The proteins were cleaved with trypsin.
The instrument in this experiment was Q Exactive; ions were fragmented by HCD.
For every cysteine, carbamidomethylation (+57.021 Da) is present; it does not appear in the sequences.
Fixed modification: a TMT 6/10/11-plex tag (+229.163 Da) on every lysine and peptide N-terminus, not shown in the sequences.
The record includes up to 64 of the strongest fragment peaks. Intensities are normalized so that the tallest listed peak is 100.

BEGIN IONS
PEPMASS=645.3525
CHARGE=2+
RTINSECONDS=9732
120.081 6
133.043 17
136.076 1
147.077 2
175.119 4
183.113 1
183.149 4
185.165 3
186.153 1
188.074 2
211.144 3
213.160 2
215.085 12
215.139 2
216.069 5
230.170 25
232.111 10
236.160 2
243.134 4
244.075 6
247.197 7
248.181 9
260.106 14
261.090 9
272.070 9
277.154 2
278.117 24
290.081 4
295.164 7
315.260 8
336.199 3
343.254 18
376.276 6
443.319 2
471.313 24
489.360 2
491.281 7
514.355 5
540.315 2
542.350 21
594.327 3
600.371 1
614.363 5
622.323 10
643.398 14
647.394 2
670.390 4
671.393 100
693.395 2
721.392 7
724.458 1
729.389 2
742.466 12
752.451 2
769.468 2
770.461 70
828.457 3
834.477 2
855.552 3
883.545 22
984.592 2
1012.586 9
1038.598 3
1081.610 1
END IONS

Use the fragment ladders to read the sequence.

Precursor at m/z 645.3525 and 2+, hence neutral mass 1288.690 Da.

b ladder as read from the N-terminus, with a proton (1.007) as the base:
b1 343.254: +342.247 = L/I with the terminal +229.16
b2 471.313: +128.059 = Q
b3 542.350: +71.037 = A
b4 671.393: +129.043 = E
b5 770.461: +99.068 = V
b6 883.545: +113.084 = L/I
b7 1012.586: +129.041 = E
The gap from the last b ion to the whole peptide (MH+, less water) is 259.10, which corresponds to perhaps C(+57.02) + V, or M + Q (order unknown)

So far the sequence reads LQAEVLE(259.10 Da), with masses in place of the unread parts. Any L could be I.

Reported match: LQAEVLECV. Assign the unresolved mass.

The gap of 259.10 is C[Carbamidomethyl]V, calculated 259.099.
Calculated mass 1288.690 Da; observed 1288.690 Da.

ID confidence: 0.99
Labelled peaks: 133.043 -> imm. C(cam), 185.165 -> internal VL-CO, 213.160 -> internal VL, 215.139 -> internal LE-CO, 230.170 -> tag ion, 243.134 -> internal LE, 260.106 -> y2-H2O+, 272.070 -> internal EC-H2O, 278.117 -> y2+, 290.081 -> internal EC, 315.260 -> a1+, 343.254 -> b1+, 443.319 -> a2+, 471.313 -> b2+, 514.355 -> a3+, 542.350 -> b3+, 643.398 -> a4+, 671.393 -> b4+, 742.466 -> a5+, 752.451 -> b5-H2O+, 770.461 -> b5+, 855.552 -> a6+, 883.545 -> b6+, 984.592 -> a7+, 1012.586 -> b7+